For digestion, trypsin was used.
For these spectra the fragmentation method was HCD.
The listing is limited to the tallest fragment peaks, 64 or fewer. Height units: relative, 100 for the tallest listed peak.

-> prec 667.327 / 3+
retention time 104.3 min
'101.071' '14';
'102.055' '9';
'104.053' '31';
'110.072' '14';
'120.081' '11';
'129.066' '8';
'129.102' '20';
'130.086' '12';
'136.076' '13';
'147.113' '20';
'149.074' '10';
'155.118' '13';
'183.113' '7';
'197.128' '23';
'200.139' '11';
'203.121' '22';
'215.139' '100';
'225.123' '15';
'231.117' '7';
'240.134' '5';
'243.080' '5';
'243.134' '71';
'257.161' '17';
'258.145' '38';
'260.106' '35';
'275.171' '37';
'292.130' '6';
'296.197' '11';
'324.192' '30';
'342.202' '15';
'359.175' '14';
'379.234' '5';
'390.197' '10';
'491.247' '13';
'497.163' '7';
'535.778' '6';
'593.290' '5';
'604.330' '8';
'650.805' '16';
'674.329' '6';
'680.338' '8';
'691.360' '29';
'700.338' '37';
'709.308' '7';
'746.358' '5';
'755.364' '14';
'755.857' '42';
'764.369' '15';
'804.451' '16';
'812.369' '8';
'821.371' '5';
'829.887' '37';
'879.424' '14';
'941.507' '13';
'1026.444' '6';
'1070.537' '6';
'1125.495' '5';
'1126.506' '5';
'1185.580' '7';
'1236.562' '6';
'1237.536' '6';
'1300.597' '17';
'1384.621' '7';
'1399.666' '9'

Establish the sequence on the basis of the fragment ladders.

The precursor at m/z 667.327, charge 3+, has a neutral mass of 1998.959 Da.

y series | from C-terminus | start H2O + H+ (19.018):
y1 147.113: +128.095 = K
y2 275.171: +128.058 = Q
y3 390.197: +115.026 = D
y4 491.247: +101.050 = T
y5 604.330: +113.083 = L/I
y6 691.360: +87.030 = S
y7 804.451: +113.091 = L/I
y8 941.507: +137.056 = H
y9 1070.537: +129.030 = E
y10 1185.580: +115.043 = D
y11 1300.597: +115.017 = D
y12 1399.666: +99.069 = V
How far from the last y ion to MH+? 600.30 = a gap, not read here

From a start of one proton (1.007), the b ions read from the N-terminal end:
b2 243.134: +242.127 = a gap that may be E + L/I, or K + N (this step gives no order)
b3 342.202: +99.068 = V

Between the cleavages of b 342.202 and y 1399.666, by the precursor mass: 259.11 = a gap that may be C(+57.02) + V, or M + Q (this step gives no order)

Result: <242.127>V<259.11>VDDEHLSLTDQK, incomplete where a mass is shown. Any L could be I.

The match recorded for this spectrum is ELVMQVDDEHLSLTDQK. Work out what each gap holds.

242.127 Da is EL, whose residues add up to 242.127.
259.11 Da is MQ, whose residues add up to 259.099.
Peptide mass: 1998.957 Da (calculated).

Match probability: 0.99
Labelled peaks: immonium Q (101.071); a1 (102.055); immonium M (104.053); immonium H (110.072); y1-H2O (129.102); y1-NH3 (130.086); y1 (147.113); internal VM-CO (203.121); a2 (215.139); b2-H2O (225.123); internal VM (231.117); b2 (243.134); y2-H2O (257.161); y2-NH3 (258.145); internal MQ (260.106); y2 (275.171); b3-H2O (324.192); b3 (342.202); internal VMQ (359.175); y3 (390.197); y4 (491.247); internal DDEH (497.163); y9++ (535.778); y10++ (593.290); y5 (604.330); y11++ (650.805); y6-NH3 (674.329); y6 (691.360); y12++ (700.338); b13-H2O++ (746.358); b13++ (755.364); y13-NH3++ (755.857); y13++ (764.369); y7 (804.451); y14-NH3++ (821.371); y14++ (829.887); y15++ (879.424); y8 (941.507); y9 (1070.537); y10 (1185.580); y11 (1300.597); y12 (1399.666)